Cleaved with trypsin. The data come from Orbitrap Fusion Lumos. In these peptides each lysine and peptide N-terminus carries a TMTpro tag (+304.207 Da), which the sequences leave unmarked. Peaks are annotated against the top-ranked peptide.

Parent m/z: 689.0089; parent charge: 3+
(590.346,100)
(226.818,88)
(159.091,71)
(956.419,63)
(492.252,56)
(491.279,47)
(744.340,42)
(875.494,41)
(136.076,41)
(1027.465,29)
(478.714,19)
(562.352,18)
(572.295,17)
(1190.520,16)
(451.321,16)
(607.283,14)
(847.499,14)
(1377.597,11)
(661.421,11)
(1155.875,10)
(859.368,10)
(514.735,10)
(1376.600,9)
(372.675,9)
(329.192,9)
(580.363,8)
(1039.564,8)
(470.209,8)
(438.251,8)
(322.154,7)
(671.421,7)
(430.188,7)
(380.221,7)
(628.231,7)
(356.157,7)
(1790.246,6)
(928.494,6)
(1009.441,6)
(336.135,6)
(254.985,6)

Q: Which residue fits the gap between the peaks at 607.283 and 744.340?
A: Delta = 137.057; match: histidine (H) (residue mass 137.059).

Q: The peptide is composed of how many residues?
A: The peptide has 15 residues.

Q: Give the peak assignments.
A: y_3 +GPR = 329.192, y_4 +Y = 492.252, y_5 +D = 607.283, y_6 +H = 744.340, y_6^2 = 372.675, y_7 +D = 859.368, y_7^2 = 430.188, y_8 +P = 956.419, y_8^2 = 478.714, y_9 +A = 1027.465, y_10 +Y = 1190.520, y_11 +W = 1376.600, b_2 +GE = 491.279, b_3 +V = 590.346, b_5 +VW = 875.494, y_9-18 = 1009.441, a_3 = 562.352, a_5 = 847.499, int PDHDY = 628.231, imm Y = 136.076, imm W = 159.091, y_11 isotope = 1377.597

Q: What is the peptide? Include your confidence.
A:
#1 GEVVWYAPDHDYGPR: 0.99